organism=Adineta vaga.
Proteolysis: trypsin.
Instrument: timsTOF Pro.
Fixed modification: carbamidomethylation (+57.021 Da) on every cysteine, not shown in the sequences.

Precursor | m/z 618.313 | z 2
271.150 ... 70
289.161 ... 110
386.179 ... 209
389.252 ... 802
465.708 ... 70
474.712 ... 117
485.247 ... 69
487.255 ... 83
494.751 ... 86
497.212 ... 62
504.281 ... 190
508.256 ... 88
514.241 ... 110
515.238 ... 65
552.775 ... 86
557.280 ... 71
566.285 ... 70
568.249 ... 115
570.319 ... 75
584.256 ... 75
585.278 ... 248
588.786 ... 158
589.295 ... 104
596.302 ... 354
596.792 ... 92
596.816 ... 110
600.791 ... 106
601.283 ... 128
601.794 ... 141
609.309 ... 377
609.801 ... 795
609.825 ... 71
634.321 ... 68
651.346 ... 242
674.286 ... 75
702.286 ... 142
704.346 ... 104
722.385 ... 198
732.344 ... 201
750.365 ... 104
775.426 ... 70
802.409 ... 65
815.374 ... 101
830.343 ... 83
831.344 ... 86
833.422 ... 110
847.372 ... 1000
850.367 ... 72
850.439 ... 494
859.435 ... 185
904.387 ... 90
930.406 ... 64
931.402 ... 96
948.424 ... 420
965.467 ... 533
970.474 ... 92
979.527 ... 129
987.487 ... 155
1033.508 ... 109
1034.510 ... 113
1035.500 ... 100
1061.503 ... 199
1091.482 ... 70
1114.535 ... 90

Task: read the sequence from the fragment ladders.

Neutral mass 1234.611 Da (precursor m/z 618.313, 2+).

For the y series, read from the C-terminus and start from water plus a proton (19.018):
y? 389.252: +370.234 = an open gap
y? 504.281: +115.029 = D
y? 651.346: +147.065 = F
y? 722.385: +71.039 = A
y? 850.439: +128.054 = Q
y? 965.467: +115.028 = D
Final y -> MH+: 270.15 = a gap that fits N + R (order open)

The b ions, taken from the N-terminus, build up from a proton (1.007):
b2 271.150: +270.143 = a gap that fits N + R (order open)
b3 386.179: +115.029 = D
b4 514.241: +128.062 = Q
b5 585.278: +71.037 = A
b6 732.344: +147.066 = F
b7 847.372: +115.028 = D
b8 948.424: +101.052 = T
b9 1061.503: +113.079 = L/I
(MH+ - H2O) less the final b ion: 156.11 = R

That gives [gap 270.143]DQAFDTLR; these steps do not settle the rest. L is written for L/I.

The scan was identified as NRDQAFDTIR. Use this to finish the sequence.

270.143 Da is NR, whose residues add up to 270.144.
Peptide mass: 1234.605 Da (calculated).

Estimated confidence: almost certain, 99%
Fragment ions:
847.372,b7
389.252,y3
609.801,p-NH3++
965.467,y8
850.439,y7
948.424,b8
609.309,p-H2O++
585.278,b5
651.346,y5
386.179,b3
732.344,b6
1061.503,b9
722.385,y6
504.281,y4
474.712,b8++
568.249,b5-NH3
1034.510,a9 isotope
833.422,y7-NH3
514.241,b4
1033.508,a9
704.346,a6
931.402,b8-NH3
552.775,y9-NH3++
831.344,b7-NH3 isotope
830.343,b7-NH3
487.255,y4-NH3
557.280,a5
271.150,b2
465.708,b8-H2O++
634.321,y5-NH3
930.406,b8-H2O
497.212,b4-NH3